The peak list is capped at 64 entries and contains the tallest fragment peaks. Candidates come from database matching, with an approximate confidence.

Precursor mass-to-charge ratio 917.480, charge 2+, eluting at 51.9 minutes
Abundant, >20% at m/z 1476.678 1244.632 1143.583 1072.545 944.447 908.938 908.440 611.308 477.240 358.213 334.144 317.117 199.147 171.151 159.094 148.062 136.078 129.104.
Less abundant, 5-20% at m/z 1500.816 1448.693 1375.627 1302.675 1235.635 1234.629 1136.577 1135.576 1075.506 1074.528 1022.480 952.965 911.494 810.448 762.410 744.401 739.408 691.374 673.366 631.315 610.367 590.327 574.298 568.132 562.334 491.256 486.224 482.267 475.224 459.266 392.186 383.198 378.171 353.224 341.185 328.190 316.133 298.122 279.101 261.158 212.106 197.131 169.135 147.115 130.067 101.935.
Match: VVYDITAKPPSTVEWE - 0.99
Intensity explained: 57%
Bond coverage: 8 of 15
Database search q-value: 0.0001
Neutral mass: 1832.945 Da
Residues the ladder does not order: Y3-D4, P9-E14
Assigned peaks: 944.447 [y(8)] | 159.094 [immonium W] | 199.147 [b(2)] | 334.144 [y(2)] | 171.151 [a(2)] | 477.240 [b(4)] | 1244.632 [y(11)] | 611.308 [internal PPSTVE] | 148.062 [y(1)] | 136.078 [immonium Y] | 1072.545 [y(9)] | 1143.583 [y(10)] | 590.327 [b(5)] | 1500.816 [b(14)] | 378.171 [internal VYD] | 491.256 [internal VYDI] | 744.401 [b(7)-H2O] | 279.101 [internal YD] | 392.186 [internal YDI] | 762.410 [b(7)] | 691.374 [b(6)] | 482.267 [internal PPSTV] | 562.334 [a(5)] | 316.133 [y(2)-H2O] | 673.366 [b(6)-H2O] | 383.198 [internal PPST]

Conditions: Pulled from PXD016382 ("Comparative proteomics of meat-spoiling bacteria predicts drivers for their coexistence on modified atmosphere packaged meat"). The sample was digested using trypsin. MS2 spectra: HCD, acquired on Q Exactive HF-X.